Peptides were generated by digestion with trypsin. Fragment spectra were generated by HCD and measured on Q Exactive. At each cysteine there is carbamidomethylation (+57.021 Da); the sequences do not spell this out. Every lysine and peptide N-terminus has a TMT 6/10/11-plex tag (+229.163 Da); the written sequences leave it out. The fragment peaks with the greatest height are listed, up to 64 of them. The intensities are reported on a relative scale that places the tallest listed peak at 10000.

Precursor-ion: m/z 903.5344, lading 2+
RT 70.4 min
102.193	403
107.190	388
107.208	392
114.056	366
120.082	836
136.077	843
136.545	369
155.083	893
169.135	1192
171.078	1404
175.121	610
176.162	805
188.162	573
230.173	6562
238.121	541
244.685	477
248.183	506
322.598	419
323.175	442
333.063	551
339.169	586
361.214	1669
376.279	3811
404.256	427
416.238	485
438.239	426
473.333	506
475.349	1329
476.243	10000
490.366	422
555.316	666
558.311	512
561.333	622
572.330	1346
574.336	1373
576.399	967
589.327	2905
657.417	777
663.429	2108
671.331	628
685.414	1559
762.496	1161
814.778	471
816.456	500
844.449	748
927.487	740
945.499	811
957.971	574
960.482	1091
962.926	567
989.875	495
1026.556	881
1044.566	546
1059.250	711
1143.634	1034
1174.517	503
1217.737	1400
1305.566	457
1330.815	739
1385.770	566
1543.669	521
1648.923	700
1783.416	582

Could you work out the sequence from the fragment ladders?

Precursor m/z 903.5344 at 2+ works out to 1805.054 Da neutral mass.

Starting from water plus a proton (19.018), the y series reads from the C-terminus:
y1 376.279: +357.261 = K(+229.16)
y2 475.349: +99.070 = V
y3 576.399: +101.050 = T
y4 663.429: +87.030 = S
y5 762.496: +99.067 = V
y? 1217.737: +455.241 = a gap of unknown composition
y? 1330.815: +113.078 = L/I
Mass difference, last y ion to MH+: 475.25 = a gap, perhaps D + M, after taking off the terminal +229.16

b series read N-terminus first; origin at a proton (1.007):
b1 361.214: +360.207 = M with the terminal +229.16
b2 476.243: +115.029 = D
b3 589.327: +113.084 = L/I
b? 844.449: +255.122 = a gap of unknown composition
b? 945.499: +101.050 = T
b? 1044.566: +99.067 = V
b? 1143.634: +99.068 = V

What the steps support is MDL[255.122]TVVSTVK; they leave the rest open. Each L may be isoleucine.

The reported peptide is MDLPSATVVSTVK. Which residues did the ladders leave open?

PSA accounts for the 255.122 gap (calc. 255.122).
The peptide's calculated mass is 1805.037 Da.

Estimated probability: 0.99
Peak assignments:
mz,ion
230.173,cleaved tag
361.214,b(1)
376.279,y(1)
475.349,y(2)
476.243,b(2)
555.316,int. PSATVV
561.333,a(3)
576.399,y(3)
589.327,b(3)
663.429,y(4)
762.496,y(5)
816.456,a(6)
844.449,b(6)
927.487,b(7)-18
945.499,b(7)
1026.556,b(8)-18
1044.566,b(8)
1143.634,b(9)
1217.737,y(10)
1330.815,y(11)